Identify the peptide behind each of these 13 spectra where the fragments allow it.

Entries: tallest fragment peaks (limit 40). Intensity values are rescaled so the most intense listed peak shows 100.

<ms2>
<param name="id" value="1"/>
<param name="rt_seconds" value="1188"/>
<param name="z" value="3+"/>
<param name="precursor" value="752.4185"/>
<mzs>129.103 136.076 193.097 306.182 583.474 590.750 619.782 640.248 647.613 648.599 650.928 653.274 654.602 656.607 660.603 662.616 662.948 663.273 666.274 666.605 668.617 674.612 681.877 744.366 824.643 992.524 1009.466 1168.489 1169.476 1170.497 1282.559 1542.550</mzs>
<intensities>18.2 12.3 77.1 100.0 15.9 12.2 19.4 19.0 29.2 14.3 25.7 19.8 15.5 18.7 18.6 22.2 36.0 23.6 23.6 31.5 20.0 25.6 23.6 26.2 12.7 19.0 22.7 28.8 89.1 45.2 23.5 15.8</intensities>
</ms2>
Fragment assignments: nothing assigned
Suggested sequence: unassigned

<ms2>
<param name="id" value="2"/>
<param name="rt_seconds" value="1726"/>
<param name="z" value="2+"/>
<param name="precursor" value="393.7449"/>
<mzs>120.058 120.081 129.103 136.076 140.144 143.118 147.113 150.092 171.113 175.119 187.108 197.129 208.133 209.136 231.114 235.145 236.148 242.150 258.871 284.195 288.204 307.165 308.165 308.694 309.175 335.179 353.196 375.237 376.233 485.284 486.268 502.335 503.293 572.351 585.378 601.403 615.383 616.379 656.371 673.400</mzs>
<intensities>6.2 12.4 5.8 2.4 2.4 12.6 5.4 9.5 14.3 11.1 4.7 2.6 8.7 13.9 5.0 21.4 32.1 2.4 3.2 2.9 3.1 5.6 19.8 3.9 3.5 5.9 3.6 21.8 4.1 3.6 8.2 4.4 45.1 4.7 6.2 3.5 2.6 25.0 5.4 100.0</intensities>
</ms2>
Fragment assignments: y1 +R at 175.119, y2 +L at 288.204, y3 +S at 375.237, y4 +Q at 503.293, y5 +L at 616.379, y5++ at 308.694, y6 +G at 673.400, b2 +LG at 171.113, b3 +L at 284.195, y4-H2O at 485.284, y4-NH3 at 486.268, y6-NH3 at 656.371, a2 at 143.118, int LQ at 242.150
Suggested sequence: LGLQSLR
P(correct): 95%
Next best: none

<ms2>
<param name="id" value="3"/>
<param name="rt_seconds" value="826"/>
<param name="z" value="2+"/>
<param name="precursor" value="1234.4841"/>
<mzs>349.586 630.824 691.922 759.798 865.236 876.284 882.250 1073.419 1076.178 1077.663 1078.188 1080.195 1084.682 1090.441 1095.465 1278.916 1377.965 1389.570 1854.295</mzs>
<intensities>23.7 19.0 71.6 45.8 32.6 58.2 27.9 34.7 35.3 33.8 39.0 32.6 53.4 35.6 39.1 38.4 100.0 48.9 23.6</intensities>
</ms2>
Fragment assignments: nothing assigned
Suggested sequence: not identified

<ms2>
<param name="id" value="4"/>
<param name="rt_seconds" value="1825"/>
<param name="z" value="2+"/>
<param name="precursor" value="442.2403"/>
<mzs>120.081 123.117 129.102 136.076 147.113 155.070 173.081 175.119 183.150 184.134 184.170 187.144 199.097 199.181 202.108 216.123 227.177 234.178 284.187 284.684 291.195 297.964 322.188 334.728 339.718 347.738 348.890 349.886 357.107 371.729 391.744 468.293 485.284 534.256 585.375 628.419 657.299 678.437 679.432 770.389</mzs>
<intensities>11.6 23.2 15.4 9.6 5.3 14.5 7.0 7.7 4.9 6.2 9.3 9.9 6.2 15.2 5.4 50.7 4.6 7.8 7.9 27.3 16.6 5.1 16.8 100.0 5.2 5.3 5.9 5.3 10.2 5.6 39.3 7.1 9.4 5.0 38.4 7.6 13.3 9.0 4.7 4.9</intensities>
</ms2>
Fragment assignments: y1 +R at 175.119, y2 +F at 322.188, y5 +YGD at 657.299, y6 +L at 770.389, b2 +IL at 227.177, a2 at 199.181, immonium F at 120.081, immonium Y at 136.076
Suggested sequence: ILYGDFR
P(correct): 65%
Next best: other, probability 35%

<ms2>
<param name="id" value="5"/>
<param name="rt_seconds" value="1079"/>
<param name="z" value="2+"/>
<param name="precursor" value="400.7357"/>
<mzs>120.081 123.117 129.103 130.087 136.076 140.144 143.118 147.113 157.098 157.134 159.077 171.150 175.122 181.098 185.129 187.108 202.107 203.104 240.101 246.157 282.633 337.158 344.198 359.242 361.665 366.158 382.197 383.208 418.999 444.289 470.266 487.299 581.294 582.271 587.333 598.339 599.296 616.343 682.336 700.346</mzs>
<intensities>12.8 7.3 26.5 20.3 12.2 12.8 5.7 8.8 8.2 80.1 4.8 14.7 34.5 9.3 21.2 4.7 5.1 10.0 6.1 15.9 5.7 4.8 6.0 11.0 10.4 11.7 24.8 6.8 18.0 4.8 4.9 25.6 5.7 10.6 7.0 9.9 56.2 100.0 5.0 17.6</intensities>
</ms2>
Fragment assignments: y1 +R at 175.122, y2 +A at 246.157, y3 +L at 359.242, y4 +Q at 487.299, y5 +E at 616.343, b2 +AL at 185.129, y5-H2O at 598.339, a2 at 157.134
Suggested sequence: ALEQLAR
P(correct): 90%
Next best: none

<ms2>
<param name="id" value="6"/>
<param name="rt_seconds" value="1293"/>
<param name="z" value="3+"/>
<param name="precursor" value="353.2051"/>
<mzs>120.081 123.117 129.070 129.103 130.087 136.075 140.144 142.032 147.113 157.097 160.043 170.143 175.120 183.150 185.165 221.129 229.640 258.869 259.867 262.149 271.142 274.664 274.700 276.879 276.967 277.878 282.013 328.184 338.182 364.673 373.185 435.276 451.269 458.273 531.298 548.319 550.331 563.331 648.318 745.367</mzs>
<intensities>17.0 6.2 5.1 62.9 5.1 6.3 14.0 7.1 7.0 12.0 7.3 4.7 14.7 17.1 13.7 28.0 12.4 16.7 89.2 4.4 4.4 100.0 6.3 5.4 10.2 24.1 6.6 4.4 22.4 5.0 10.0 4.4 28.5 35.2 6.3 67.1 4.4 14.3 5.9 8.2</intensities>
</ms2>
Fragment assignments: y1 +R at 175.120, y2 +S at 262.149, y4 +VP at 458.273, y4++ at 229.640, b2++ +KK at 129.103, y4-NH3++ at 221.129
Suggested sequence: KKVEDVPSR
P(correct): 45%
Next best: other, probability 55%

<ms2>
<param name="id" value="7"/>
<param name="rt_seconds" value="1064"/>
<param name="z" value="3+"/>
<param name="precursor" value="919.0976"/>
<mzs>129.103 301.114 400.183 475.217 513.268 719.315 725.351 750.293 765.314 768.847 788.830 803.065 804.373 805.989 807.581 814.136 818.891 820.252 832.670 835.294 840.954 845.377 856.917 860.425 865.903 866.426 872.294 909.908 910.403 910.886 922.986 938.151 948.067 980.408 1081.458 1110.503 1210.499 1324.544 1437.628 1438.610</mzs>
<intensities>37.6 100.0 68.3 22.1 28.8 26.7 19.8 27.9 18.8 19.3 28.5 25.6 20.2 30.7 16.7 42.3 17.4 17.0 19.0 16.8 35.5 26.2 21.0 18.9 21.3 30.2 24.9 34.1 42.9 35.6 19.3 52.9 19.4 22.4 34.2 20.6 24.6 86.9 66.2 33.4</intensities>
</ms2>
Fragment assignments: nothing assigned
Suggested sequence: not identified

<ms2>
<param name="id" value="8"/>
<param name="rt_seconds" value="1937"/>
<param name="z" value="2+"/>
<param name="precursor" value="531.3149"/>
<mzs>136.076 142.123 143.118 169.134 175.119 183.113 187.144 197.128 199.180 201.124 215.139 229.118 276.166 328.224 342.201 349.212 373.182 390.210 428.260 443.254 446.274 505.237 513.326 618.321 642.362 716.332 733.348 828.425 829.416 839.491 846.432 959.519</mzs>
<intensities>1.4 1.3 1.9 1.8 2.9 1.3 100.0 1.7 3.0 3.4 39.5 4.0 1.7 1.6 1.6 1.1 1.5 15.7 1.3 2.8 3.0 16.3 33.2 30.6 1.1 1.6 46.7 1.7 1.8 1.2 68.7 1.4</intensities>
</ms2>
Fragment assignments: nothing assigned
Suggested sequence: no reliable match

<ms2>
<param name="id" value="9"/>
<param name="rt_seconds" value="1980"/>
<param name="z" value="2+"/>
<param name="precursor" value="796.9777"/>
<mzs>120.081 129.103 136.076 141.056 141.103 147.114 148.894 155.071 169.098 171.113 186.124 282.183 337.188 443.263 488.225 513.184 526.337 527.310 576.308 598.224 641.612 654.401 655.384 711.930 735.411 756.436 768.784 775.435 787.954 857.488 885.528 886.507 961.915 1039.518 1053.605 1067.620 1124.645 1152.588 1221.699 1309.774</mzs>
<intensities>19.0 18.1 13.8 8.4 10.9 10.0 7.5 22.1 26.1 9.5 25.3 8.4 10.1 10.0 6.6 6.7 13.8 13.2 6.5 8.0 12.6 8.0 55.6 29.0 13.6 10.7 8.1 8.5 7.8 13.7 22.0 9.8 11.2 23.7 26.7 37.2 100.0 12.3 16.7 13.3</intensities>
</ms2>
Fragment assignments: y1 +K at 147.114, y9 at 1067.620, b4 at 526.337, b5 +E at 655.384, b9 at 1124.645, b10 +P at 1221.699, y1-H2O at 129.103
Suggested sequence: LWIIEARELPPKK
P(correct): 40%
Next best: other, probability 60%

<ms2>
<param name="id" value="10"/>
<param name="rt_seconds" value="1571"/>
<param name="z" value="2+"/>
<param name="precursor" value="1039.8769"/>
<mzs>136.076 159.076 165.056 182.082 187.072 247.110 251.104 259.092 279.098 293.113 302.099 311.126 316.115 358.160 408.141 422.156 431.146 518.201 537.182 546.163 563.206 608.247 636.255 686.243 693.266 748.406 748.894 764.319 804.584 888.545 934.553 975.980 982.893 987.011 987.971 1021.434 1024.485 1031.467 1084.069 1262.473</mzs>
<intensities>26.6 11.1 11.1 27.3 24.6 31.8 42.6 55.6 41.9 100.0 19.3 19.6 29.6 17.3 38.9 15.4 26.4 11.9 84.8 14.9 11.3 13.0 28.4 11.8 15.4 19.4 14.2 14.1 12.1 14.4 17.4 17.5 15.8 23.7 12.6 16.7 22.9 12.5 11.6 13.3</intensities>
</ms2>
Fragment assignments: y1 +Y at 182.082, y2 +E at 311.126, b2 +DY at 279.098, b3 +E at 408.141, b4 +E at 537.182, b5 +V at 636.255, b6 +G at 693.266, b7 +A at 764.319, y2-H2O at 293.113, y3-H2O at 422.156, a2 at 251.104, int SA at 159.076, int AD at 187.072, int EE at 259.092, int DGE at 302.099, int EGE at 316.115, int EEV at 358.160, int GEDE at 431.146, immonium Y at 136.076
Suggested sequence: DYEEVGADSADGEDEGEEY
P(correct): 90%
Next best: none

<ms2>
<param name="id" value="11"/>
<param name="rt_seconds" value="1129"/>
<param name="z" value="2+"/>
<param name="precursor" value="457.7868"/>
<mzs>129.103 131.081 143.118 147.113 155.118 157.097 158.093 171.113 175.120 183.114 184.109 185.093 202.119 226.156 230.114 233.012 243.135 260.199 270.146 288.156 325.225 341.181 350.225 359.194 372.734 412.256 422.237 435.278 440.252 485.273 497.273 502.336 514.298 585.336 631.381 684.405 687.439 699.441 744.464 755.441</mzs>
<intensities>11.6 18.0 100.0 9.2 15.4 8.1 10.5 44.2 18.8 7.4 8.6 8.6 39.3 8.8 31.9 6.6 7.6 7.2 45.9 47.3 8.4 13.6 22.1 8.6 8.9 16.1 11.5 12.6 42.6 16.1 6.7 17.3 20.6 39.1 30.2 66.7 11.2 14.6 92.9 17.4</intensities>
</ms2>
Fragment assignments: y1 +K at 147.113, y2 +L at 260.199, y6 at 631.381, y7 +L at 744.464, y7++ at 372.734, b2 +LG at 171.113, y1-H2O at 129.103, a2 at 143.118
Suggested sequence: LGLGEGKLK
P(correct): 45%
Next best: other, probability 55%

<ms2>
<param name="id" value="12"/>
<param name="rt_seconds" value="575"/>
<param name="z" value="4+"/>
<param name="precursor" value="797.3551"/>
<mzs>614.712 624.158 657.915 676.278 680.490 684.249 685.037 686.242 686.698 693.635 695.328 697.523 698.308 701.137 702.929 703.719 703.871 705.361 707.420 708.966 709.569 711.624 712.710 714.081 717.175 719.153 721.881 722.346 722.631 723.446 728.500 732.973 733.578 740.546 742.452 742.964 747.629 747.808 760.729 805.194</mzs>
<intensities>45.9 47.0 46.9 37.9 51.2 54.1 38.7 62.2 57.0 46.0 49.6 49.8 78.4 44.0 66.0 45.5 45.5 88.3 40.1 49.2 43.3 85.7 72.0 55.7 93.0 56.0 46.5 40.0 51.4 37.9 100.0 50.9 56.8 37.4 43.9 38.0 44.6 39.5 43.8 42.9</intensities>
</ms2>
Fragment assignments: nothing assigned
Suggested sequence: unassigned

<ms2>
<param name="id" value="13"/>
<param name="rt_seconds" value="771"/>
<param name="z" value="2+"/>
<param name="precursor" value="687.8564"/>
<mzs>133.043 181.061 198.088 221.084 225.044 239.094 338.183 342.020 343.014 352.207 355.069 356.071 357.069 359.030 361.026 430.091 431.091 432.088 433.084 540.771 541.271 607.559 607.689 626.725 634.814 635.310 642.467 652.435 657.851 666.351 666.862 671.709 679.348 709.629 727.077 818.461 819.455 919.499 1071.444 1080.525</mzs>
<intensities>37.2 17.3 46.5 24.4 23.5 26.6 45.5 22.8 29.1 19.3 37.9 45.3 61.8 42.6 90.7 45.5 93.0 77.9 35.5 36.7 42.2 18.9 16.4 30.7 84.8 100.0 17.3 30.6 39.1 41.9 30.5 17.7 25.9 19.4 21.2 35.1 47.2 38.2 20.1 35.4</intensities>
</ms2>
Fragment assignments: nothing assigned
Suggested sequence: none found

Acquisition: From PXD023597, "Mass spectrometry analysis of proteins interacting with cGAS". Origin (species): Homo sapiens. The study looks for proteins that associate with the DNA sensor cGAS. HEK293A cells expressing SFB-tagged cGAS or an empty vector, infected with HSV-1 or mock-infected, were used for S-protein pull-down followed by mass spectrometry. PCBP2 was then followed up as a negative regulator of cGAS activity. Recorded for this sample: strain: HEK293A; material: cell lysate immunoprecipitate; extract: S-protein agarose pull-down, SDS-PAGE gel slices, trypsin digest. Digestion was done with trypsin. Instrument = LTQ Orbitrap Elite; fragmentation = HCD.